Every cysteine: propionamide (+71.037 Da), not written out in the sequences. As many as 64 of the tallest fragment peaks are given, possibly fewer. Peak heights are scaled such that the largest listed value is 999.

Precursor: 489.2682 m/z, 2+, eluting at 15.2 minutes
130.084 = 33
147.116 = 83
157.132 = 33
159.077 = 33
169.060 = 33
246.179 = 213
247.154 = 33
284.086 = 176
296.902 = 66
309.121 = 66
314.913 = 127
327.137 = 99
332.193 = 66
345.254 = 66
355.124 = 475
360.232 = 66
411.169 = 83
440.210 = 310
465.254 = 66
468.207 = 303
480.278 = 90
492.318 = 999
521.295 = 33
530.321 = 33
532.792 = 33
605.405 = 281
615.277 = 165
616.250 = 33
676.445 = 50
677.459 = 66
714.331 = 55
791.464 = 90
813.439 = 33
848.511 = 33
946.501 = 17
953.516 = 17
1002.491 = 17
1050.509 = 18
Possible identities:
#1 EGDAIFVVK: 0.99
Chemical formula: C45H72N10O14
Precursor error: -1.1 ppm
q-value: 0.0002
From protein: Titin (A0A8P4FY84)
Protein's organism: Dicentrarchus labrax
Observed mass: 976.522 Da
Interpreted peaks:
130.084 = 33 y1-NH3
147.116 = 83 unassigned
157.132 = 33 unassigned
159.077 = 33 a2
169.060 = 33 b2-H2O
246.179 = 213 y2
247.154 = 33 unassigned
284.086 = 176 b3-H2O
296.902 = 66 unassigned
309.121 = 66 unassigned
314.913 = 127 unassigned
327.137 = 99 unassigned
332.193 = 66 unassigned
345.254 = 66 y3
355.124 = 475 b4-H2O
360.232 = 66 int(IFV)
411.169 = 83 unassigned
440.210 = 310 unassigned
465.254 = 66 unassigned
468.207 = 303 b5-H2O
480.278 = 90 unassigned
492.318 = 999 y4
521.295 = 33 unassigned
530.321 = 33 unassigned
532.792 = 33 unassigned
605.405 = 281 y5
615.277 = 165 b6-H2O
616.250 = 33 unassigned
676.445 = 50 y6
677.459 = 66 unassigned
714.331 = 55 unassigned
791.464 = 90 y7
813.439 = 33 unassigned
848.511 = 33 unassigned
946.501 = 17 unassigned
953.516 = 17 unassigned
1002.491 = 17 unassigned
1050.509 = 18 unassigned

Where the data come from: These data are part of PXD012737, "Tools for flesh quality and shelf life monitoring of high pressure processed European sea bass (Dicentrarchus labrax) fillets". The biological source of the sample is Dicentrarchus labrax. Sample details: run type: pooled QC. The proteins were cleaved with trypsin. The instrument used was TripleTOF 5600.